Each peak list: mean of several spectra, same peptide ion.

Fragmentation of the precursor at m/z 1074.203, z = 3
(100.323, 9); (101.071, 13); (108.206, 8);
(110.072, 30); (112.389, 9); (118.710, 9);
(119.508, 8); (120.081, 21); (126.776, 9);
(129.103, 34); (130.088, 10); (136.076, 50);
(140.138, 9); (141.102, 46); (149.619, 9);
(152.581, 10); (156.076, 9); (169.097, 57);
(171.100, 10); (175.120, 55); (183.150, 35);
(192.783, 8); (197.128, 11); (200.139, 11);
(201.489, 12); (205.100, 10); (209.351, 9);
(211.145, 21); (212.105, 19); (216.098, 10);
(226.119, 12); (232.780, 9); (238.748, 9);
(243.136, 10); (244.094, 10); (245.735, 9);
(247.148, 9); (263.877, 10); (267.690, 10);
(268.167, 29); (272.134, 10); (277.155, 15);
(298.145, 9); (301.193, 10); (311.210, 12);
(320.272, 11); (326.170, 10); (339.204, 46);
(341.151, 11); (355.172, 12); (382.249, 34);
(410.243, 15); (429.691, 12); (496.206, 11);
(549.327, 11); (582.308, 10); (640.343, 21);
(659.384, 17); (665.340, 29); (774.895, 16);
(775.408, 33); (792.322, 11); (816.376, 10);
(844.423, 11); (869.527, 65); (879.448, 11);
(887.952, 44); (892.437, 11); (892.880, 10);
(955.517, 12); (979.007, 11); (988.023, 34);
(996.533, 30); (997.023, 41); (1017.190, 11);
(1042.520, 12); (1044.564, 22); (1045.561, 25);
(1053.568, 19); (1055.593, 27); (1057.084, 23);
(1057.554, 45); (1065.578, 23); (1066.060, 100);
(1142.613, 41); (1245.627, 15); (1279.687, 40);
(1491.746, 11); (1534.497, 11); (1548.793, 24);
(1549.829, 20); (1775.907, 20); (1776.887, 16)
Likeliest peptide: APLGATEM(+15.99)GLIYVNPEGPDHSGEPLSAAAAIR
Probability: 0.90
Calculated mass: 3219.5870 Da
Matched intensity: 39%
Bond coverage: 13 of 31
Protein match: Catalase-peroxidase (katG, P13029)
Protein positions: 215-246
Protein's organism: Escherichia coli
Stretches of unproven order: A1-P2, L3-G4, T6-E7, M8-N14, P15-E16, P18-D19, G22-E23, P24-L25, S26-I31
Peak assignments:
| m/z | ion |
|---|---|
| 869.527 | y9 |
| 169.097 | b2 |
| 175.120 | y1 |
| 136.076 | imm(Y) |
| 339.204 | b4 |
| 141.102 | a2 |
| 887.952 | y18++ |
| 1142.613 | y12 |
| 1279.687 | y13 |
| 382.249 | a5 |
| 110.072 | imm(H) |
| 268.167 | int PLG |
| 1055.593 | y11 |
| 1548.793 | y16 |
| 640.343 | b7 |
| 659.384 | y7 |
| 774.895 | y16++ |
| 410.243 | b5 |
| 311.210 | a4 |
| 496.206 | int PEGPD |
| 341.151 | int NPE |
| 879.448 | y18-NH3++ |
| 1491.746 | y15 |

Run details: The sample under study is from Escherichia coli. For these spectra the fragmentation method was HCD.